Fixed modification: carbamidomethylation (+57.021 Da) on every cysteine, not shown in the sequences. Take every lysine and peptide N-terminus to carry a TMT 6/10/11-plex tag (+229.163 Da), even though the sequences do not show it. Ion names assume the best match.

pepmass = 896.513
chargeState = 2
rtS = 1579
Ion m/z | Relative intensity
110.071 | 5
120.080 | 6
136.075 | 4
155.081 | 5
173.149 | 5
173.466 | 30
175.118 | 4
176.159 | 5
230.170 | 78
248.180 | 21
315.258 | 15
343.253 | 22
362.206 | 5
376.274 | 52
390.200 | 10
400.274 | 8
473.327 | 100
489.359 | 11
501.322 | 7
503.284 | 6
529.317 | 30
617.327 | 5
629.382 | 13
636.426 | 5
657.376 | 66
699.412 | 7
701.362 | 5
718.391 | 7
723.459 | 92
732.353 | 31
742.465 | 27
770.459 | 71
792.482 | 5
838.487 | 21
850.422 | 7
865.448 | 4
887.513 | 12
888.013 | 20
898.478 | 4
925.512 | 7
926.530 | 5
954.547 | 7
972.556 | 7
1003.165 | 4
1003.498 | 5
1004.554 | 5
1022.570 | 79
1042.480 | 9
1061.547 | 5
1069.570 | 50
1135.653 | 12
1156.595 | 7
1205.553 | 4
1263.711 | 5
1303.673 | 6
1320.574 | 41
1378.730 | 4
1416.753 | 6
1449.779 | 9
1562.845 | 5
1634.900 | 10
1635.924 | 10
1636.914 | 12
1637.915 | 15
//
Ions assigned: 723.459 is y4; 1022.570 is y7; 230.170 is intact tag; 770.459 is b5; 657.376 is b4; 376.274 is y1; 1069.570 is b8; 529.317 is b3; 742.465 is a5; 343.253 is b1; 838.487 is y5; 888.013 is prec-H2O^2 isotope; 315.258 is a1; 629.382 is a4; 887.513 is prec-H2O^2; 1135.653 is y8; 489.359 is y2; 1449.779 is y11; 400.274 is b2; 501.322 is a3; 925.512 is y6; 1156.595 is b9; 954.547 is b7; 120.080 is immonium F; 1416.753 is b11; 1303.673 is b10; 1263.711 is y9; 636.426 is y3; 1004.554 is y7-H2O
Leading candidate: LGEQLPSN[+0.9840]SFIK - 99%
Molecular formula: C76[13C]8H136N16[15N]2O24 | Matched intensity: 64% | Taxon: Chaetomium thermophilum | Observed mass: 1791.011 Da | Residues whose order the peaks leave open: none

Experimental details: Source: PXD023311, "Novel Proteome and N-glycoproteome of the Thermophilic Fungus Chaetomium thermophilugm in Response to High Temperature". Taxonomy: Thermochaetoides thermophila. The sample: strain: CGMCC 3.17990; material: mycelium; medium: CCM medium; time: 3 days growth; temperature: 30, 50 and 55 °C mixed in one TMT set; fraction: 3. Digested with trypsin. Fragmentation was carried out by HCD, with Q Exactive Plus as the instrument.